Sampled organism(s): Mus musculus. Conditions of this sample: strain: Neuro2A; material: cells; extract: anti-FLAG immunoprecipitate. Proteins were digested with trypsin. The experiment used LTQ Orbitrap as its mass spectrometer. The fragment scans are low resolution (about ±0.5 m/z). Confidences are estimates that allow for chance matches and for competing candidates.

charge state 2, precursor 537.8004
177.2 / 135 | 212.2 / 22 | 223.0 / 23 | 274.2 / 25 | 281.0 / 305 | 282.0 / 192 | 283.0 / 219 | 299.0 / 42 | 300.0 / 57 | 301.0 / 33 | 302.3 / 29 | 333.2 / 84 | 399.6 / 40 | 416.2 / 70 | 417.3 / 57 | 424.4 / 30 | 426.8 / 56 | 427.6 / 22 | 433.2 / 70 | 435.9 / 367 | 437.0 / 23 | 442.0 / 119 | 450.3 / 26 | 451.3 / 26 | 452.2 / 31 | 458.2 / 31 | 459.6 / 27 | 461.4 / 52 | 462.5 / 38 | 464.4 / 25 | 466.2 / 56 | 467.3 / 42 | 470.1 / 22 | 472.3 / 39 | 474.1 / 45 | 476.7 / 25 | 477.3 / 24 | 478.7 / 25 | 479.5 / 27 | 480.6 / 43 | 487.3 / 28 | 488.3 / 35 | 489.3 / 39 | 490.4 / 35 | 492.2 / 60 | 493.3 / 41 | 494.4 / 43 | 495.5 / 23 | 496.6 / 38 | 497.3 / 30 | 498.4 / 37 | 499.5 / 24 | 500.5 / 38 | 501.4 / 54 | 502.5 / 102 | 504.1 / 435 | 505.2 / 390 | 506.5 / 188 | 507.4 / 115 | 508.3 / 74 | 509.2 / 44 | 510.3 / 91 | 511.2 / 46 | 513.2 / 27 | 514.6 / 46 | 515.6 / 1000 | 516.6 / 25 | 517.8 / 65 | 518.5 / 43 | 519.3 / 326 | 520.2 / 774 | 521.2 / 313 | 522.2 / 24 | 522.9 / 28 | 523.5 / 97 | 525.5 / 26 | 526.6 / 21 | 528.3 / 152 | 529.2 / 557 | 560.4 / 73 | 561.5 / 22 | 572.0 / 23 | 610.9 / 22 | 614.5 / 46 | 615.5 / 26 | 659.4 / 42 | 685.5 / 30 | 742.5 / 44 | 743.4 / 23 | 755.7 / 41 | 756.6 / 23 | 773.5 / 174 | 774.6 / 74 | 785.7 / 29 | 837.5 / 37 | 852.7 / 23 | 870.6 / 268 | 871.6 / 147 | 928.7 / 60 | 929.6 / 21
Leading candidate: (cam)-FPNVVKGEK, probability 80%
Peak assignments: 515.6 is b4, 529.2 is parent-H2O++, 435.9 is y8++, 281.0 is y5++, 870.6 is y8, 773.5 is y7, 871.6 is y8 13C, 177.2 is a1, 333.2 is y3, 774.6 is y7 13C, 560.4 is y5, 416.2 is b3, 928.7 is b8, 461.4 is y4, 614.5 is b5, 742.5 is b6, 659.4 is y6, 497.3 is b4-H2O, 302.3 is b2, 516.6 is b4 13C, 274.2 is a2, 743.4 is b6 13C, 561.5 is y5 13C, 929.6 is b8 13C